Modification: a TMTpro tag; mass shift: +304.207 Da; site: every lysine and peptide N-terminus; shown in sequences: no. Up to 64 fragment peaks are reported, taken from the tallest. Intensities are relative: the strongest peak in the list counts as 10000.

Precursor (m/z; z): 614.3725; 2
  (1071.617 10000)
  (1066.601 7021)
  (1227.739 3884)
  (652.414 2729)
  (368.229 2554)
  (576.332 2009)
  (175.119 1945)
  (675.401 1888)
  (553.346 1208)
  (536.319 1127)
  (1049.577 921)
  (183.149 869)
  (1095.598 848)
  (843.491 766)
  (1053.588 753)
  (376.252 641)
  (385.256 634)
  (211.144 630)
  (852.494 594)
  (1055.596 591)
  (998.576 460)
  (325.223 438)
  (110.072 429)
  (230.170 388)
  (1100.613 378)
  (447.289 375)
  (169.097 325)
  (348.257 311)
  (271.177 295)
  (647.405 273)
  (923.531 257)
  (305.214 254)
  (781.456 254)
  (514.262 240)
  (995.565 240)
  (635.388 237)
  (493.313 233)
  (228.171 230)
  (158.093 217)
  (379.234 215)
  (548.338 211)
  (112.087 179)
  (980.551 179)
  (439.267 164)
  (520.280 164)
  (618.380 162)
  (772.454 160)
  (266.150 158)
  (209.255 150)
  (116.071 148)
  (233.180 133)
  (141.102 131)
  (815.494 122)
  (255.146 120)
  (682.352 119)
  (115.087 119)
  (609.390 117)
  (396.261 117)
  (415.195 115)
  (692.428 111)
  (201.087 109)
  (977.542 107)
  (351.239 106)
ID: AAEVPAPIR - very high
Modified residues: only the fixed ones | Chemical formula: C49[13C]7H95N13[15N]2O15 | Mass error: -0.3 ppm | Explained intensity: 46% | Source protein: Titin (TTN, Q8WZ42) | Location: 28386-28394
Peaks accounted for: imm(R-NH3) (112.09), y1-NH3 (158.09), y1 (175.12), internal PAP (266.15), y2-NH3 (271.18), tag ion (305.21), a1 (348.26), y3-NH3 (368.23), b1 (376.25), internal PAPI (379.23), y3 (385.26), y4-NH3 (439.27), b2 (447.29), y5-NH3 (536.32), a3 (548.34), y5 (553.35), b3 (576.33), y6-NH3 (635.39), a4 (647.41), y6 (652.41), b4 (675.40), b5 (772.45), y7 (781.46), a6 (815.49), b6 (843.49), y8 (852.49), prec (1227.74)

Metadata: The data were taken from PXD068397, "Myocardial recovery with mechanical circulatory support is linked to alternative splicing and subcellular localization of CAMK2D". The sample analysed here came from Homo sapiens. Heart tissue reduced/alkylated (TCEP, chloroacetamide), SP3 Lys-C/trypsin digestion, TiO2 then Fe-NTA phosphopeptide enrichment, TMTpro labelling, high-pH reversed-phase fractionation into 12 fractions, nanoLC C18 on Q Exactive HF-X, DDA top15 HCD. Digestion protease: trypsin. Data were collected on Q Exactive HF-X. Multiply charged fragments may be listed at their singly charged m/z, since the data were charge-deconvoluted.